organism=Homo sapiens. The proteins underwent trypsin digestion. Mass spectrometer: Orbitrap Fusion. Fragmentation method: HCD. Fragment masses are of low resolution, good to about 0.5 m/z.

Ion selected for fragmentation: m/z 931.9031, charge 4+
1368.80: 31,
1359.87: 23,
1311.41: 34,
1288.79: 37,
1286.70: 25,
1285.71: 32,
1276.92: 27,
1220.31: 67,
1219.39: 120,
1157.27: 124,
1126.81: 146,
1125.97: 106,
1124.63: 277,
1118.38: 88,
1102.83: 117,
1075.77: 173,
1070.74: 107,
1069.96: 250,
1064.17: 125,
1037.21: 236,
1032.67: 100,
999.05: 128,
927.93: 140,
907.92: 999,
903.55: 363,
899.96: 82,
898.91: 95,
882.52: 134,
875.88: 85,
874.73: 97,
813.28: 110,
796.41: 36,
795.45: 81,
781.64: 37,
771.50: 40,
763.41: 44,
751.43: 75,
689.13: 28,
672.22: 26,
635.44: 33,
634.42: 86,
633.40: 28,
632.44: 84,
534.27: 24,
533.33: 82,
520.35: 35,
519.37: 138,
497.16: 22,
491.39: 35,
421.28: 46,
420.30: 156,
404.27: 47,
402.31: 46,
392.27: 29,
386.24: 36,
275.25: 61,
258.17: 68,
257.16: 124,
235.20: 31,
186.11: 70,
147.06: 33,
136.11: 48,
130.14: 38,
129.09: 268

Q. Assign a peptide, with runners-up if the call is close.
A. AGKYVDEENS(ph)DGETSNHRLQETSSQSYVEEQK [very likely, 85%]

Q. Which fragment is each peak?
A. 147.06 [y1] | 275.25 [y2] | 404.27 [y3] | 533.33 [y4] | 632.44 [y5] | 795.45 [y6] | 882.52 [y7] | 1285.71 [y11] | 1075.77 [y18 2+] | 1125.97 [y19 2+] | 1219.39 [y21 2+] | 813.28 [y21 3+] | 1276.92 [y22 2+] | 1102.83 [y28 3+] | 1157.27 [y29 3+] | 129.09 [b2] | 257.16 [b3] | 420.30 [b4] | 519.37 [b5] | 634.42 [b6] | 763.41 [b7] | 386.24 [y3-H2O] | 1311.41 [y23-H3PO4 2+] | 402.31 [b4-H2O] | 1118.38 [b30-H3PO4 3+] | 392.27 [a4] | 491.39 [a5] | 136.11 [imm(Y)] | 421.28 [b4 M+1] | 520.35 [b5 M+1] | 534.27 [y4 M+1] | 633.40 [y5 M+1] | 635.44 [b6 M+1] | 796.41 [y6 M+1] | 1286.70 [y11 M+1]

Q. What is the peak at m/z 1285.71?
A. The ion y11 accounts for m/z 1285.71: the last 11 residues (TSSQSYVEEQK), charge 1+.

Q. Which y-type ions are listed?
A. y1, y2, y3, y4, y5, y6, y7, y11, y18, y19, y21, y22, y28 and y29.